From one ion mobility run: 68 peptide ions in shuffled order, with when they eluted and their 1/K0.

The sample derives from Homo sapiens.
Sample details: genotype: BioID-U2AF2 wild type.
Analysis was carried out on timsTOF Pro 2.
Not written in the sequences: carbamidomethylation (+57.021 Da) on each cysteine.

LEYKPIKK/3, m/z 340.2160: 28.0 min, 1/K0 0.731
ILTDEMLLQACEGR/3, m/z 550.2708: 73.1 min, 1/K0 0.865
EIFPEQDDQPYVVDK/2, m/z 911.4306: 65.4 min, 1/K0 1.139
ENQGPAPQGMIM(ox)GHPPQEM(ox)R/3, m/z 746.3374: 42.3 min, 1/K0 0.919
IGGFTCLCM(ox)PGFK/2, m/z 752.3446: 68.1 min, 1/K0 1.036
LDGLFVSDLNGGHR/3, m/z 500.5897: 64.2 min, 1/K0 0.812
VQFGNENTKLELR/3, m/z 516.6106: 52.9 min, 1/K0 0.806
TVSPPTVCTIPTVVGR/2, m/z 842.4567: 69.5 min, 1/K0 1.072
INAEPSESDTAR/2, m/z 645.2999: 28.8 min, 1/K0 0.946
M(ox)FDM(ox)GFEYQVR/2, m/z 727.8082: 59.5 min, 1/K0 1.009
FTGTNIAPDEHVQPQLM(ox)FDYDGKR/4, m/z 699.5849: 65.5 min, 1/K0 0.964
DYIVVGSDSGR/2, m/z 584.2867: 49.0 min, 1/K0 0.955
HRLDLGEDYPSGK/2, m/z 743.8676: 36.6 min, 1/K0 1.033
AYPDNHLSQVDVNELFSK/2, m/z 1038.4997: 72.5 min, 1/K0 1.209
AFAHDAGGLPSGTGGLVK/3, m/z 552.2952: 54.2 min, 1/K0 0.911
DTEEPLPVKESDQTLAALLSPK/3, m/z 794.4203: 90.5 min, 1/K0 1.053
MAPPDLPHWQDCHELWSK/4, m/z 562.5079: 71.2 min, 1/K0 0.867
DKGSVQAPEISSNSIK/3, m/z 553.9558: 45.6 min, 1/K0 0.834
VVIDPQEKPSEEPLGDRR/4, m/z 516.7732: 44.6 min, 1/K0 0.875
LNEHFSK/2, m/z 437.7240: 37.0 min, 1/K0 0.821
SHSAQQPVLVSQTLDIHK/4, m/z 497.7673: 52.0 min, 1/K0 0.846
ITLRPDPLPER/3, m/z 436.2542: 53.2 min, 1/K0 0.804
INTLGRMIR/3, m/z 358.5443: 36.0 min, 1/K0 0.743
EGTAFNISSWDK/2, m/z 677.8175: 67.1 min, 1/K0 0.975
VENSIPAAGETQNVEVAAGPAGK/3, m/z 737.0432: 56.9 min, 1/K0 0.984
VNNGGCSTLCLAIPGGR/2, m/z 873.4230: 71.6 min, 1/K0 1.109
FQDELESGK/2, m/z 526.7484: 39.1 min, 1/K0 0.885
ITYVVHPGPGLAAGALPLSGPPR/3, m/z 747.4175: 76.5 min, 1/K0 0.961
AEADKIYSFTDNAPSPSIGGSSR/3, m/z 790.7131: 62.1 min, 1/K0 0.939
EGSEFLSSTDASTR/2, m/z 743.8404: 46.6 min, 1/K0 1.015
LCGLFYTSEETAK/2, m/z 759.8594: 61.8 min, 1/K0 1.032
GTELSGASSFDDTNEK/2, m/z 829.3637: 45.5 min, 1/K0 1.078
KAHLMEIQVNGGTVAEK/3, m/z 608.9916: 46.1 min, 1/K0 0.889
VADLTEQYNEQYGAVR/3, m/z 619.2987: 57.3 min, 1/K0 0.878
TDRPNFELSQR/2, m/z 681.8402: 39.7 min, 1/K0 0.988
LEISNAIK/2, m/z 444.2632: 45.8 min, 1/K0 0.828
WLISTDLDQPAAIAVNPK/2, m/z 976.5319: 86.0 min, 1/K0 1.200
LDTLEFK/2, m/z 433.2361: 54.7 min, 1/K0 0.799
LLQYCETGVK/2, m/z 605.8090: 46.2 min, 1/K0 0.935
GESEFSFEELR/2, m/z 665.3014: 67.2 min, 1/K0 0.985
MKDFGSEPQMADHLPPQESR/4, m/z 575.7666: 51.0 min, 1/K0 0.892
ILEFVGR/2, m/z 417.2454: 57.6 min, 1/K0 0.804
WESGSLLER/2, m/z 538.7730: 54.6 min, 1/K0 0.898
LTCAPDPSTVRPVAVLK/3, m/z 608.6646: 60.3 min, 1/K0 0.937
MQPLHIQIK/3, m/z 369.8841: 51.1 min, 1/K0 0.766
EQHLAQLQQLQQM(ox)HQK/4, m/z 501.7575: 40.8 min, 1/K0 0.831
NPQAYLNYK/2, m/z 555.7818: 44.9 min, 1/K0 0.908
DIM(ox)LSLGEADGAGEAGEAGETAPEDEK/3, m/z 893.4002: 56.4 min, 1/K0 1.140
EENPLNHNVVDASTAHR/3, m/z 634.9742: 39.2 min, 1/K0 0.931
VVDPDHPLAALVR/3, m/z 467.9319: 64.0 min, 1/K0 0.861
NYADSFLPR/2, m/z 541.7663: 60.7 min, 1/K0 0.899
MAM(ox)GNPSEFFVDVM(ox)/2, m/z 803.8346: 84.3 min, 1/K0 1.056
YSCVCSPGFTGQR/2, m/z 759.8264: 43.9 min, 1/K0 1.038
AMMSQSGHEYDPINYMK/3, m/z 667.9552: 60.0 min, 1/K0 0.937
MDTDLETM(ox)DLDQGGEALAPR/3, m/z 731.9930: 68.2 min, 1/K0 0.992
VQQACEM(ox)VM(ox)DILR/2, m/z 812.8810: 59.9 min, 1/K0 1.084
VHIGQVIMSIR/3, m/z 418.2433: 61.8 min, 1/K0 0.776
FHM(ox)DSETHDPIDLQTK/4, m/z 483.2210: 42.6 min, 1/K0 0.854
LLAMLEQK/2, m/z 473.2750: 57.5 min, 1/K0 0.849
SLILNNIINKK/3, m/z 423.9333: 59.2 min, 1/K0 0.761
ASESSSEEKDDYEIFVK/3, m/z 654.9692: 54.6 min, 1/K0 0.919
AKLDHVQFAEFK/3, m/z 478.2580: 50.0 min, 1/K0 0.871
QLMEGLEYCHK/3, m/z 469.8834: 47.2 min, 1/K0 0.828
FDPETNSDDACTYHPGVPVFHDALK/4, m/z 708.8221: 66.0 min, 1/K0 1.001
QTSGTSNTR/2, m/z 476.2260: 7.8 min, 1/K0 0.811
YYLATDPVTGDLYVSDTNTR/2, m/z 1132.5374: 77.4 min, 1/K0 1.274
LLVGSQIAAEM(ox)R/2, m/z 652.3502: 54.9 min, 1/K0 0.978
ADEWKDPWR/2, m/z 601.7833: 51.2 min, 1/K0 0.934